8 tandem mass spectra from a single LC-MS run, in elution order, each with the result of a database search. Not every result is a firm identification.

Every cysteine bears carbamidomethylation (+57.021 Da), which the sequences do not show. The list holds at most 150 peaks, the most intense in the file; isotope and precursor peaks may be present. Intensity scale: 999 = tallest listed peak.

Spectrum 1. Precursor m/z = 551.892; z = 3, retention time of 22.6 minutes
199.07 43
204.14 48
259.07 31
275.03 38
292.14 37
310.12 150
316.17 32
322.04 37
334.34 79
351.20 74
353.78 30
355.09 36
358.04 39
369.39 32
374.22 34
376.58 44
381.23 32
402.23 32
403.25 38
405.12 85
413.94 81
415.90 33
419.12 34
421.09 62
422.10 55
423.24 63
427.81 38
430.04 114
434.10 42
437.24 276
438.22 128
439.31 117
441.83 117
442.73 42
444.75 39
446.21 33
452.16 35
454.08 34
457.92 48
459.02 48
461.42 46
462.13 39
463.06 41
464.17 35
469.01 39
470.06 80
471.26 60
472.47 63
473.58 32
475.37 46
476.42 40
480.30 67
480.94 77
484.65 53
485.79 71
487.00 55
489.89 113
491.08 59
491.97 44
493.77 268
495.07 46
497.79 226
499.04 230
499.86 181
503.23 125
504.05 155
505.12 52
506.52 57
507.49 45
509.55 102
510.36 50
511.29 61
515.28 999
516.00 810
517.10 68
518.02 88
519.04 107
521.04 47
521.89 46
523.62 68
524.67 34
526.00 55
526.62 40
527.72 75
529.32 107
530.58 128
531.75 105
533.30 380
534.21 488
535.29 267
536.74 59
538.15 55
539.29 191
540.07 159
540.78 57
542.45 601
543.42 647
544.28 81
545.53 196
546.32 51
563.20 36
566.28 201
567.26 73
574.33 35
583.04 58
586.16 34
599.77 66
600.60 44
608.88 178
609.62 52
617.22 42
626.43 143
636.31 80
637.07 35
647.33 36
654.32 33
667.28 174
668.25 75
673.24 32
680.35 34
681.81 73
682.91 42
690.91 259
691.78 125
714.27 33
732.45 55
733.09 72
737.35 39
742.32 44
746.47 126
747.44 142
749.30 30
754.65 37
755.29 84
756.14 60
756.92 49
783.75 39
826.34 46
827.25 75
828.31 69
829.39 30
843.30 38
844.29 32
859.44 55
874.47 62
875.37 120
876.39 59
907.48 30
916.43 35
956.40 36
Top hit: SGQESHEACTEFDR via the M+1 peak (firm, 99%)
Interpreted peaks: 402.23 (b4+), 413.94 (b8++), 437.24 (y3+), 493.77 (b9++), 566.28 (y4+), 567.26 (y4+ M+1), 608.88 (b11++), 626.43 (y10++ or b6+), 667.28 (y5+), 668.25 (y5+ M+1), 690.91 (y11++), 755.29 (b7+), 826.34 (b8+)

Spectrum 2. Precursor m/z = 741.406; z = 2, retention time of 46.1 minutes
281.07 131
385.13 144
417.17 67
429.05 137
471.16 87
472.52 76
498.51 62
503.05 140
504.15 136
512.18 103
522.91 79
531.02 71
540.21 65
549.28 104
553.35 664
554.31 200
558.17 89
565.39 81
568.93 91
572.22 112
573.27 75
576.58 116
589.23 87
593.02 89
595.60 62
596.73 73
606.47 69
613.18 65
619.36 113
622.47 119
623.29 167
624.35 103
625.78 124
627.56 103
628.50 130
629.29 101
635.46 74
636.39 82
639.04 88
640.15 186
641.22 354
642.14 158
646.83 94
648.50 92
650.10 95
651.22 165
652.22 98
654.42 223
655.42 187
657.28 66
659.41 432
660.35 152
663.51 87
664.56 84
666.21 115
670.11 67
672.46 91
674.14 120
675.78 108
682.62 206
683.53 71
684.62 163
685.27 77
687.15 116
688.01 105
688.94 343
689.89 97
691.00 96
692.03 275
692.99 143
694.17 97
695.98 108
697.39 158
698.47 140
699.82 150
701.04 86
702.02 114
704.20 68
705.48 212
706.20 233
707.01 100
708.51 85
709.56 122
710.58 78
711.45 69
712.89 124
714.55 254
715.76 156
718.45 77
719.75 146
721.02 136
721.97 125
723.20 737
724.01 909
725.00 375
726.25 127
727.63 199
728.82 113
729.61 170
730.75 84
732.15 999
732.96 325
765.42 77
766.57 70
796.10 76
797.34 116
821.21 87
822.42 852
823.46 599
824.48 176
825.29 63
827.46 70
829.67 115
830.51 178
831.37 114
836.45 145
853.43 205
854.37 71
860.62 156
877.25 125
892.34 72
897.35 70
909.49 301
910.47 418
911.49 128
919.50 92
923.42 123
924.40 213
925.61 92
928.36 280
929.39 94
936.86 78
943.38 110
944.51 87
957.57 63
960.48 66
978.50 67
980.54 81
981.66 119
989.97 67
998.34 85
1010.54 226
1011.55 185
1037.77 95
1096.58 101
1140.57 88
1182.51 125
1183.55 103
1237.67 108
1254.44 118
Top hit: LLDETSPATPAPIR via the M+1 peak (firm, 99%)
Interpreted peaks: 471.16 (b4+), 553.35 (y5+), 572.22 (b5+), 636.39 (y6-H2O+), 641.22 (b6-H2O+), 642.14 (b6-H2O+ M+1), 654.42 (y6+), 659.41 (b6+), 660.35 (b6+ M+1), 732.15 (prec-H2O++), 822.42 (y8+), 827.46 (b8+), 909.49 (y9+), 910.47 (b9-H2O+), 911.49 (b9-H2O+ M+1), 928.36 (b9+), 929.39 (b9+ M+1), 1010.54 (y10+), 1011.55 (y10+ M+1), 1096.58 (b11+)

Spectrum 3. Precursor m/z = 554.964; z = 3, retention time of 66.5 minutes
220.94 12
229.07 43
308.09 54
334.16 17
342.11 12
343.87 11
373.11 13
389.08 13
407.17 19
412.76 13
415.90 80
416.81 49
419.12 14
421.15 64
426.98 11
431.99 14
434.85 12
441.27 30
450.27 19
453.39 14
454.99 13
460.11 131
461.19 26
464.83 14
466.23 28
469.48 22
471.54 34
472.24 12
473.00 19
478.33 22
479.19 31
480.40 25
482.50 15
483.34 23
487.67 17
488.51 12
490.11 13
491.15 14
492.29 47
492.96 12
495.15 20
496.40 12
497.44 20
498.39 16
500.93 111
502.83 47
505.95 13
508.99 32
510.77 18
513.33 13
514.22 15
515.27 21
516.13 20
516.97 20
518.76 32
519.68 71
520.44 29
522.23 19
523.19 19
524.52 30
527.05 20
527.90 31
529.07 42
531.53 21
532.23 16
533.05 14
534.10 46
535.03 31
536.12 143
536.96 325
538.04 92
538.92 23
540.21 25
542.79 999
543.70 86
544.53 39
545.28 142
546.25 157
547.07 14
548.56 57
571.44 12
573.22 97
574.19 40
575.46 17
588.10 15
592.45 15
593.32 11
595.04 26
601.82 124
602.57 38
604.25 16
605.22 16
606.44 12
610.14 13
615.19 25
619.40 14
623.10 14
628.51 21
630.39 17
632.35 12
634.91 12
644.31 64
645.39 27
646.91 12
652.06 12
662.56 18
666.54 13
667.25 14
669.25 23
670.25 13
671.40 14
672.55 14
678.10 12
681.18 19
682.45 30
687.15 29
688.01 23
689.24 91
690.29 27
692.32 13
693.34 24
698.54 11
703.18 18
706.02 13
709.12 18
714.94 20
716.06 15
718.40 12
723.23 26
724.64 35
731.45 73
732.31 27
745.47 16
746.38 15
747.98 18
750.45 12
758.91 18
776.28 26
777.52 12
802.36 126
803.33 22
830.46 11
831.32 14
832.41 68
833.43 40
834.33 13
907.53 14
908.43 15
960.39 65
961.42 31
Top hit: QFIDQVVSTALPESK via the M+1 peak (good, 90%)
Interpreted peaks: 460.11 (y4+), 461.19 (y4+ M+1), 500.93 (b9-H2O++), 536.12 (b10-H2O++), 545.28 (b10++), 573.22 (y5+), 574.19 (y5+ M+1), 601.82 (b11++), 644.31 (y6+), 645.39 (y6+ M+1), 731.45 (b6+), 732.31 (b6+ M+1), 832.41 (y8+), 833.43 (y8+ M+1)

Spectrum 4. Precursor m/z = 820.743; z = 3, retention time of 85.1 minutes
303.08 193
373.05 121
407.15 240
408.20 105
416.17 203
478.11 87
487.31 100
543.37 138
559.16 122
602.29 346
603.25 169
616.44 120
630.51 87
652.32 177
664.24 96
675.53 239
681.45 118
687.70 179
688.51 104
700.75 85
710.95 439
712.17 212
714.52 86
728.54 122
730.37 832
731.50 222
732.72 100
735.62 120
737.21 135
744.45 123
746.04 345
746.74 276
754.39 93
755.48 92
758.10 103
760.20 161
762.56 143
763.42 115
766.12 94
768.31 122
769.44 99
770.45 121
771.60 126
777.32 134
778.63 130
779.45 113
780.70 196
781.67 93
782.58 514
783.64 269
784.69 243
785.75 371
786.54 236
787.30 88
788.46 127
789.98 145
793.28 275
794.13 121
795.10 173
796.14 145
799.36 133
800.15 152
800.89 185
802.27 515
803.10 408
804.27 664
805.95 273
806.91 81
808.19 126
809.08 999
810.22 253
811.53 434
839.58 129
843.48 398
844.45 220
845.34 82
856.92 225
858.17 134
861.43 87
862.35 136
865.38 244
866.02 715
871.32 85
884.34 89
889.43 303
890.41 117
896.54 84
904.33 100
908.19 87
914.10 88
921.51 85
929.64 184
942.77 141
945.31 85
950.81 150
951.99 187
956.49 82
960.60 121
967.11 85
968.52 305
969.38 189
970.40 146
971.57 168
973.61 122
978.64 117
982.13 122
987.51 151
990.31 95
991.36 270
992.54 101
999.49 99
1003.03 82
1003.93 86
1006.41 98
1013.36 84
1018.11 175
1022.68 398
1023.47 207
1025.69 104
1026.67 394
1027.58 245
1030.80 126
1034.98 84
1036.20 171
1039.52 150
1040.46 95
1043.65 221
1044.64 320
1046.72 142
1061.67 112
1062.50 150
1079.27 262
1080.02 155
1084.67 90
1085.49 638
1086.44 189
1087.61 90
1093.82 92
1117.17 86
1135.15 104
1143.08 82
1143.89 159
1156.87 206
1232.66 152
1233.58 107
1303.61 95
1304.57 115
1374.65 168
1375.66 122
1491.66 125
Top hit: CLVGEGWSPVFAANQIQDALQR via the M+1 peak (firm, 99%)
Interpreted peaks: 303.08 (y2+), 416.17 (y3+), 487.31 (y4+), 559.16 (b5+), 602.29 (y5+), 603.25 (y5+ M+1), 652.32 (b12++), 730.37 (y6+), 731.50 (y6+ M+1), 785.75 (y14++), 802.27 (b7+), 809.08 (b15++), 843.48 (y7+), 844.45 (y7+ M+1), 865.38 (b16++), 871.32 (b8-H2O+), 889.43 (b8+), 890.41 (b8+ M+1), 929.64 (b17++), 971.57 (y8+), 1022.68 (b19++), 1085.49 (b10+ or y9+), 1093.82 (y20++), 1143.08 (b21++), 1232.66 (b11+), 1233.58 (b11+ M+1), 1303.61 (b12+), 1374.65 (y12+ or b13+)

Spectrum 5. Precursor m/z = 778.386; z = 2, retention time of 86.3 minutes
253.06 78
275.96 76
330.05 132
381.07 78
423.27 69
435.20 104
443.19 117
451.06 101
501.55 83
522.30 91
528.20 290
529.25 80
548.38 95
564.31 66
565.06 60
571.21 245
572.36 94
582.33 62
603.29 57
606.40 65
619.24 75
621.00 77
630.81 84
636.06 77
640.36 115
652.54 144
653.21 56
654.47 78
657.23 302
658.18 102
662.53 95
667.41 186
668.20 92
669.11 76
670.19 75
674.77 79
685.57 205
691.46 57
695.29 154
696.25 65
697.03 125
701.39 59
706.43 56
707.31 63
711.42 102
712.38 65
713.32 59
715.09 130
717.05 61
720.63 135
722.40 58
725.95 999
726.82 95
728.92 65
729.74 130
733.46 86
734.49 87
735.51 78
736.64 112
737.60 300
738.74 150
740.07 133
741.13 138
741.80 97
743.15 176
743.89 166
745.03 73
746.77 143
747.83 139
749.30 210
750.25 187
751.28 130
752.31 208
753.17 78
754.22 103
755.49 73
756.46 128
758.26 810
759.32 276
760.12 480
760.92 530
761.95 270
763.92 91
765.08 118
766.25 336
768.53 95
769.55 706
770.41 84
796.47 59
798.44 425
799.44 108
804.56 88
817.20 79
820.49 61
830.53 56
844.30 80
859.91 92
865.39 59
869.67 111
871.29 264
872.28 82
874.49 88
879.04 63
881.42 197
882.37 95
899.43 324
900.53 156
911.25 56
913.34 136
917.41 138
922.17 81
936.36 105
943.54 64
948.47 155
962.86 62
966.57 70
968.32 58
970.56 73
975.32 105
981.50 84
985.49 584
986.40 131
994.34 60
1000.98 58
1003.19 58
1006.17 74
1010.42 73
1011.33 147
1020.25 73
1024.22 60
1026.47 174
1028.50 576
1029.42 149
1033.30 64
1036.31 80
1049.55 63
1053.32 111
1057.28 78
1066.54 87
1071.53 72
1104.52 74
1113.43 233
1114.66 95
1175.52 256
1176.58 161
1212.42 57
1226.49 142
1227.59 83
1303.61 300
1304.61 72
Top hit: SEILQNLTEFQFS (firm, 99%)
Interpreted peaks: 253.06 (y2+), 330.05 (b3+), 381.07 (y3+), 443.19 (b4+), 528.20 (y4+), 529.25 (y4+ M+1), 571.21 (b5+), 572.36 (b5+ M+1), 657.23 (y5+), 658.18 (y5+ M+1), 758.26 (y6+), 759.32 (y6+ M+1), 769.55 (prec-H2O++), 798.44 (b7+), 799.44 (b7+ M+1), 871.29 (y7+), 872.28 (y7+ M+1), 881.42 (b8-H2O+), 899.43 (b8+), 900.53 (b8+ M+1), 985.49 (y8+), 986.40 (y8+ M+1), 1010.42 (b9-H2O+), 1028.50 (b9+), 1029.42 (b9+ M+1), 1113.43 (y9+), 1175.52 (b10+), 1176.58 (b10+ M+1), 1226.49 (y10+), 1227.59 (y10+ M+1), 1303.61 (b11+), 1304.61 (b11+ M+1)

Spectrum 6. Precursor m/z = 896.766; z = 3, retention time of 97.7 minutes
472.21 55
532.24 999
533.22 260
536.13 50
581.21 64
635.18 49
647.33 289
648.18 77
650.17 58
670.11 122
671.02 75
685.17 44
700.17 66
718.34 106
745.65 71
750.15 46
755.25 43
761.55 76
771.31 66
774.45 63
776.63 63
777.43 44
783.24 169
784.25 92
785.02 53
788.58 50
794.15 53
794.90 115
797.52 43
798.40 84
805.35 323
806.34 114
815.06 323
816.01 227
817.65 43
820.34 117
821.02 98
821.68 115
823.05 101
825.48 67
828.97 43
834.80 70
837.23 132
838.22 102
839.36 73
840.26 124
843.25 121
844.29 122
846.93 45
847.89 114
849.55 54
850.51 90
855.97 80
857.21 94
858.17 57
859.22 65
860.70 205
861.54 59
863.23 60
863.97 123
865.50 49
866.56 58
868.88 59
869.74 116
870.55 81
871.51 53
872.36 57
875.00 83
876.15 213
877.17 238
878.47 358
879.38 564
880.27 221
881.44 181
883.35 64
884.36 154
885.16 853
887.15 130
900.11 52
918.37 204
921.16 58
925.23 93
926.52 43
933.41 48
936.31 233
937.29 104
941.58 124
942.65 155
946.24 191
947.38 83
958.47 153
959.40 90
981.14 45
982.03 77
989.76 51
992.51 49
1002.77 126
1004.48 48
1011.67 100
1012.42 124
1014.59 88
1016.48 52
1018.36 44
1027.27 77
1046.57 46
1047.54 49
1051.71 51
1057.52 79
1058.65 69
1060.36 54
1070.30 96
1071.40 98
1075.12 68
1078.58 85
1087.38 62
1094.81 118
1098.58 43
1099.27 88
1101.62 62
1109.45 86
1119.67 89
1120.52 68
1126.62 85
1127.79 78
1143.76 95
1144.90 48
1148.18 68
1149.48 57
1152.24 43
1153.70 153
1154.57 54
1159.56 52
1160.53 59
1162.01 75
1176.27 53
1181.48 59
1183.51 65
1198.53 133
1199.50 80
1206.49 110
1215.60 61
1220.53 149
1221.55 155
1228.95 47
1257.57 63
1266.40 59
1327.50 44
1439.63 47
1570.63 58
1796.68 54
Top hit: DGFTTLDSVYVQLENLSSADPPYR via the M+1 peak (good, 90%)
Interpreted peaks: 532.24 (y4+), 533.22 (y4+ M+1), 635.18 (b6+), 647.33 (y5+), 648.18 (y5+ M+1), 718.34 (y6+), 794.90 (y14++), 805.35 (y7+), 806.34 (y7+ M+1), 837.23 (b8+), 918.37 (b9-H2O+), 936.31 (b9+), 937.29 (b9+ M+1), 1078.58 (b20++), 1119.67 (y10+), 1120.52 (y10+ M+1), 1198.53 (b11+), 1199.50 (b11+ M+1), 1439.63 (b13+)

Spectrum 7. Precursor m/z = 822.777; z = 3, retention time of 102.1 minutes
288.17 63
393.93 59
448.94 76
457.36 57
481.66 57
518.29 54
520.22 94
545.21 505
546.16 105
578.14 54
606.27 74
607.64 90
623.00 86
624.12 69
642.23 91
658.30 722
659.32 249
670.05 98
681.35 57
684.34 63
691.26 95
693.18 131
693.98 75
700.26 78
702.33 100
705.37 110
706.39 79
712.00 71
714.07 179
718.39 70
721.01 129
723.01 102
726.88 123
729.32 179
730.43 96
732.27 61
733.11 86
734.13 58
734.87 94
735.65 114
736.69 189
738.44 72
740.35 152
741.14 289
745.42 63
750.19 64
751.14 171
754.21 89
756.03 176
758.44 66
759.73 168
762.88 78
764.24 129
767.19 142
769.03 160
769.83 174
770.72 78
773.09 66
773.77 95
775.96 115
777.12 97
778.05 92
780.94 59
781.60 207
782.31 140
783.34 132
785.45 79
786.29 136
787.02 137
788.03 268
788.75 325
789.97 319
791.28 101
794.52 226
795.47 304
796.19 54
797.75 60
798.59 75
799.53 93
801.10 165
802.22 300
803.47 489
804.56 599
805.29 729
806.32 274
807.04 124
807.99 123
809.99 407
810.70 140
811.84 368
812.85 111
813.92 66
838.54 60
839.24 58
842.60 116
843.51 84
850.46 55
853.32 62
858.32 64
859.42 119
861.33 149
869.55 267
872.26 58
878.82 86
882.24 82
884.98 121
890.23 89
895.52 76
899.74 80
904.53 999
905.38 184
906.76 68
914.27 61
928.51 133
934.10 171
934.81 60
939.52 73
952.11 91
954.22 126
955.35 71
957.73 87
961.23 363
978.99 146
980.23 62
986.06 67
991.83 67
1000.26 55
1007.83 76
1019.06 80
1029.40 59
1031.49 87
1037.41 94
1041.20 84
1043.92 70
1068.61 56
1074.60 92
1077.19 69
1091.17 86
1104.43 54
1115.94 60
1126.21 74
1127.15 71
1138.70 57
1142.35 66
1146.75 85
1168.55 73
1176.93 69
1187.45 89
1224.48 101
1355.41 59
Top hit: TIEVGVFTGYSLLATALALPEDGK via the M+1 peak (tentative, 55%)
Interpreted peaks: 545.21 (y5+), 546.16 (y5+ M+1), 658.30 (y6+), 659.32 (y6+ M+1), 729.32 (y7+), 730.43 (y7+ M+1), 781.60 (y15++), 803.47 (b16-H2O++), 809.99 (y16++), 842.60 (y8+), 904.53 (b9+ or b18++), 934.10 (y18++), 961.23 (b19++), 1126.21 (y22++)

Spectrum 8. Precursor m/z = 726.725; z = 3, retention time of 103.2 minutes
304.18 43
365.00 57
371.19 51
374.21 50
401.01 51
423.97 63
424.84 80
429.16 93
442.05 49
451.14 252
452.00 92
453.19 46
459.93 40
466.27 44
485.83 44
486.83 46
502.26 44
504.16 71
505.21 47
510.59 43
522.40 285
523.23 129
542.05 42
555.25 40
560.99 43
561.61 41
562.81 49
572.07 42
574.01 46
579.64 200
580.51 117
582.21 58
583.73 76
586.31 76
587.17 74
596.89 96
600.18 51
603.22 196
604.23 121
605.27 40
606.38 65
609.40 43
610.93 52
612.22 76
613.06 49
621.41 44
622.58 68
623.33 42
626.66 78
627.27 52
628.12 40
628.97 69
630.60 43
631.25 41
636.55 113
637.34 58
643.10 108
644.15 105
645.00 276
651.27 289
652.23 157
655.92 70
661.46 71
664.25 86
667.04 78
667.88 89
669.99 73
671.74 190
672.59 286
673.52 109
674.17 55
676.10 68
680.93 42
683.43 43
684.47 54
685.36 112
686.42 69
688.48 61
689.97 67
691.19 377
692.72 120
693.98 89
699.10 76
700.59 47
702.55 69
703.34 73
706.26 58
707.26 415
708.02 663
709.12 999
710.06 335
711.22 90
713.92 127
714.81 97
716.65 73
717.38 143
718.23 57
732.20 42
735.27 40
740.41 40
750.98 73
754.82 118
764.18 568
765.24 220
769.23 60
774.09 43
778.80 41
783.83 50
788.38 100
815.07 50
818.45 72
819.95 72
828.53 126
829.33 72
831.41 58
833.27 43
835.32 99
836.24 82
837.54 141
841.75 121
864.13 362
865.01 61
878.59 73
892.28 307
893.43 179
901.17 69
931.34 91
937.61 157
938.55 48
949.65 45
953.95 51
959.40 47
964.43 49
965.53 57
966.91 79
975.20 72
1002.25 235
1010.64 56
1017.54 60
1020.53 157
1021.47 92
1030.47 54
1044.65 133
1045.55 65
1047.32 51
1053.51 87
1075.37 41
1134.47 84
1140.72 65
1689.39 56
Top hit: FNEIVTNLLLQGALEAFER via the M+1 peak (firm, 99%)
Interpreted peaks: 304.18 (y2+), 451.14 (y3+), 452.00 (y3+ M+1), 522.40 (y4+), 523.23 (y4+ M+1), 579.64 (b10++), 603.22 (b5+), 651.27 (y5+), 652.23 (y5+ M+1), 707.26 (b13++), 764.18 (y6+ or b14++), 788.38 (y14++), 828.53 (b15++ or y15-H2O++), 835.32 (y7+), 837.54 (y15++), 864.13 (b16++), 892.28 (y8+), 893.43 (y8+ M+1), 931.34 (b8+), 937.61 (b17++), 1002.25 (b18++), 1020.53 (y9+), 1021.47 (y9+ M+1), 1044.65 (b9+), 1045.55 (b9+ M+1)

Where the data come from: Digestion of the proteins employed trypsin. Fragment ions were generated by CID. MS2 resolution: low (0.5 m/z tolerance).